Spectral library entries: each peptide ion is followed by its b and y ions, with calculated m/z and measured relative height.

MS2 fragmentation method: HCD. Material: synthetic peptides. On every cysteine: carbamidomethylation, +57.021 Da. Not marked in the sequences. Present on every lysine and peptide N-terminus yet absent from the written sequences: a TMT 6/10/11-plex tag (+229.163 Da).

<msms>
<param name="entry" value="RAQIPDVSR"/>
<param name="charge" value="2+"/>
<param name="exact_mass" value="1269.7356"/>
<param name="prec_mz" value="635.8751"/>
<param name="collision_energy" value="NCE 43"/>
<mz_array>361.219 175.119 455.769 910.531 386.271 885.479 585.367 573.299 262.151 698.451 457.308 398.256 548.819 814.442 505.303 686.383 349.729</mz_array>
<intensity_array>100 87 69 40 17 16 15 13 9 8 7 5 5 4 3 3 2</intensity_array>
<ion>"y3" "y1" "b6++" "b6" "b1" "y8" "b3" "y5" "y2" "b4" "b2" "b5++" "b8++" "y7" "b7++" "y6" "b4++"</ion>
</msms>

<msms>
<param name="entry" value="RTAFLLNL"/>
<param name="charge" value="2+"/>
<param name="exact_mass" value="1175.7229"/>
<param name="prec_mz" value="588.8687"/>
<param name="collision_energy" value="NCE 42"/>
<mz_array>409.758 353.216 818.509 705.424 466.300 523.321 246.145 132.102 386.271 931.593 558.356 1045.636 487.319</mz_array>
<intensity_array>100 69 61 56 46 28 22 14 12 12 10 5 4</intensity_array>
<ion>"b5++" "b4++" "b5" "b4" "b6++" "b7++" "y2" "y1" "b1" "b6" "b3" "b7" "b2"</ion>
</msms>

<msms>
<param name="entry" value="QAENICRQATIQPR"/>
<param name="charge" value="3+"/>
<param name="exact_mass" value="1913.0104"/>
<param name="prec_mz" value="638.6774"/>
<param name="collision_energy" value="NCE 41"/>
<mz_array>175.119 672.351 701.359 558.308 678.862 272.172 429.266 358.229 813.458 685.399 785.435 614.362 757.901 778.902 870.457 513.314 821.930 650.835 400.230 257.161</mz_array>
<intensity_array>100 46 33 24 24 21 21 19 19 18 18 15 14 14 14 13 11 10 9 5</intensity_array>
<ion>"y1" "b4" "b10++" "b3" "y11++" "y2" "b2" "b1" "y7" "y6" "b5" "y5" "b11++" "y13++" "b13++" "y4" "b12++" "b9++" "y3" "y4++"</ion>
</msms>

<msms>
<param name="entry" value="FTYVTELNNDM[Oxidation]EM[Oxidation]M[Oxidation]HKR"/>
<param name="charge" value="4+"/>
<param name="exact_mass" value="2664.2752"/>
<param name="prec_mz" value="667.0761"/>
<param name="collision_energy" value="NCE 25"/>
<mz_array>791.852 970.508 740.418 641.350 734.831 848.394 841.466 677.809 912.916 528.237 565.932 620.296 642.629 963.439 175.119 1083.592 546.778</mz_array>
<intensity_array>100 75 69 62 44 38 31 25 25 19 19 19 19 19 12 12 6</intensity_array>
<ion>"y10++" "b6" "b4" "b3" "y9++" "y11++" "b5" "y8++" "y12++" "y10+++" "y11+++" "y7++" "y13+++" "y13++" "y1" "b7" "y6++"</ion>
</msms>

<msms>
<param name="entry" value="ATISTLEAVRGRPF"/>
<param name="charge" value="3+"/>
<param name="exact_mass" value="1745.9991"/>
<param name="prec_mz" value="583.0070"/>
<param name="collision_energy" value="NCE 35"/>
<mz_array>401.738 703.419 263.139 723.907 602.371 476.262 515.339 816.503 945.545 301.207 673.383 166.086 636.380 573.325 616.841 664.890 742.941 802.468 1016.583 466.259 522.801</mz_array>
<intensity_array>100 85 58 46 42 35 31 27 27 23 23 19 19 15 15 8 8 8 8 4 4</intensity_array>
<ion>"y7++" "b5" "y2" "y13++" "b4" "y4" "b3" "b6" "b7" "b1" "y12++" "y1" "b10++" "y10++" "y11++" "b11++" "b12++" "y7" "b8" "y8++" "y9++"</ion>
</msms>

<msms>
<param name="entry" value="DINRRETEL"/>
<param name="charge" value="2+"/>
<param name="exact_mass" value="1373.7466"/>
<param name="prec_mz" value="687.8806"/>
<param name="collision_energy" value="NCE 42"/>
<mz_array>345.197 515.786 459.244 622.333 572.324 442.767 647.336 458.281 507.288 1030.564 728.425 132.102 364.716 557.812 917.480 803.437</mz_array>
<intensity_array>100 98 85 55 33 31 26 22 22 14 11 9 9 9 9 7</intensity_array>
<ion>"b1" "y8++" "y7++" "b8++" "b3" "b5++" "y5" "b2" "b6++" "y8" "b4" "y1" "b4++" "b7++" "y7" "y6"</ion>
</msms>

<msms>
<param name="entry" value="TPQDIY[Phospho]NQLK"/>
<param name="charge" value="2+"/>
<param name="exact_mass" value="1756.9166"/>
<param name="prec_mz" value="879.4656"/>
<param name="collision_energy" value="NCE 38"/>
<mz_array>331.218 376.276 671.356 489.360 731.461 617.418 1427.713 1087.575 556.329 784.440 974.491 1202.602 714.360 1269.571 1027.470 1141.513 1382.656</mz_array>
<intensity_array>100 86 44 29 15 12 12 11 10 9 8 5 4 4 3 3 2</intensity_array>
<ion>"b1" "y1" "b4" "y2" "y4" "y3" "y9" "y6" "b3" "b5" "y5" "y7" "y9++" "b8" "b6" "b7" "b9"</ion>
</msms>